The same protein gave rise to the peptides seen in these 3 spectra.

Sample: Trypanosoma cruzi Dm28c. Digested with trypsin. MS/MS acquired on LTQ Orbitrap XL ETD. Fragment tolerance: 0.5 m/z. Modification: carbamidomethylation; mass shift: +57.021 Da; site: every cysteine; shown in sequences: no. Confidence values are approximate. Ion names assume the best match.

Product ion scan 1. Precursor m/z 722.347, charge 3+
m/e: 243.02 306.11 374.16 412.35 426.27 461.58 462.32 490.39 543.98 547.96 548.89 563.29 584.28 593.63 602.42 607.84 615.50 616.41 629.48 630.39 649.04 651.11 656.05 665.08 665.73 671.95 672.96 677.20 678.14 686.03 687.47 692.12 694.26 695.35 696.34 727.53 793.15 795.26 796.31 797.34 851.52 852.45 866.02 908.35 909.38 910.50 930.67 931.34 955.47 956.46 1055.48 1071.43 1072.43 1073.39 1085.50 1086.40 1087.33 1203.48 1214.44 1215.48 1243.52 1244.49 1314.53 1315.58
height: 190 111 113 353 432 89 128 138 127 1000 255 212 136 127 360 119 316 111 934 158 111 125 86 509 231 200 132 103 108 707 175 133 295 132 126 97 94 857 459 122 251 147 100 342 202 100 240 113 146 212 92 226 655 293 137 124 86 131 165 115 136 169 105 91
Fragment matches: 306.11 -> y2 | 563.29 -> y4 | 694.26 -> y5 | 795.26 -> y6 | 908.35 -> y7 | 1071.43 -> y8 | 593.63 -> y9^2 | 1243.52 -> y10 | 1314.53 -> y11 | 851.52 -> b7 | 426.27 -> b7^2 | 490.39 -> b9^2 | 547.96 -> b10^2 | 629.48 -> b11^2 | 686.03 -> b12^2 | 866.02 -> b15^2 | 930.67 -> b16^2 | 727.53 -> b13-H2O^2 | 695.35 -> y5 isotope | 796.31 -> y6 isotope | 852.45 -> b7 isotope | 909.38 -> y7 isotope | 1315.58 -> y11 isotope
Candidate: VDRPVFHAGDYITMQEMR
Reliability: 99%

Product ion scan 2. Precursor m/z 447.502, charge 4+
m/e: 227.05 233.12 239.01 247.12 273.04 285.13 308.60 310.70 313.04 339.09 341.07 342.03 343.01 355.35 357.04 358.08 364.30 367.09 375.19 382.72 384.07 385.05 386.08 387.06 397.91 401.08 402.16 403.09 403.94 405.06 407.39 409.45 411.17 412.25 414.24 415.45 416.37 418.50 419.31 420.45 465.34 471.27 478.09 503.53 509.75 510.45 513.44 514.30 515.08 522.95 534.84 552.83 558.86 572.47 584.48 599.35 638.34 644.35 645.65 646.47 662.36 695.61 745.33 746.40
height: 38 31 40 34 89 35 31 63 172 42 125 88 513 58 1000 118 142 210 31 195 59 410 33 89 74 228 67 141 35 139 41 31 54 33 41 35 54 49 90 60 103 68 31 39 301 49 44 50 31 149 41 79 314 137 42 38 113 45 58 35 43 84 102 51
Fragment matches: 471.27 -> y4 | 599.35 -> y5 | 364.30 -> y6^2 | 465.34 -> y8^2 | 522.95 -> y9^2 | 572.47 -> y10^2 | 695.61 -> y12^2 | 509.75 -> y13^3 | 558.86 -> y14^3 | 644.35 -> b5 | 233.12 -> a2
Candidate: LFHVFVDSDKKPQVK
Reliability: 99%

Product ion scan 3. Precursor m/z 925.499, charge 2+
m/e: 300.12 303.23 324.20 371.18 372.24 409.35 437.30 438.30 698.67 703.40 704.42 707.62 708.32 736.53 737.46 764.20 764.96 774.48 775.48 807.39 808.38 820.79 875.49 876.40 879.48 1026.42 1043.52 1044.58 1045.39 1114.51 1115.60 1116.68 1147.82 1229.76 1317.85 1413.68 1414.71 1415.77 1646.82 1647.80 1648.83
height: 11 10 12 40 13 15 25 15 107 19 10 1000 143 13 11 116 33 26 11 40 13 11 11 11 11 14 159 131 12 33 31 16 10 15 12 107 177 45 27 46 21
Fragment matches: 303.23 -> y3 | 703.40 -> y7 | 774.48 -> y8 | 1043.52 -> y11 | 1114.51 -> y12 | 1413.68 -> y15 | 707.62 -> y15^2 | 764.20 -> y16^2 | 324.20 -> b3 | 437.30 -> b4 | 807.39 -> b8 | 1646.82 -> b17 | 698.67 -> y15-H2O^2 | 708.32 -> a7 | 704.42 -> y7 isotope | 775.48 -> y8 isotope | 808.38 -> b8 isotope | 1044.58 -> y11 isotope
Candidate: (pyro)-QVLLPSDAPATATAEVVGK
Reliability: 99%

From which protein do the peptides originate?
Trans-sialidase (TCDM_03085, V5DL56).

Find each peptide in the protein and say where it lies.
QVLLPSDAPATATAEVVGK (127-145), LFHVFVDSDKKPQVK (249-263), VDRPVFHAGDYITMQEMR (270-287).

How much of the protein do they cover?
Covered residues: 52/319 (16%).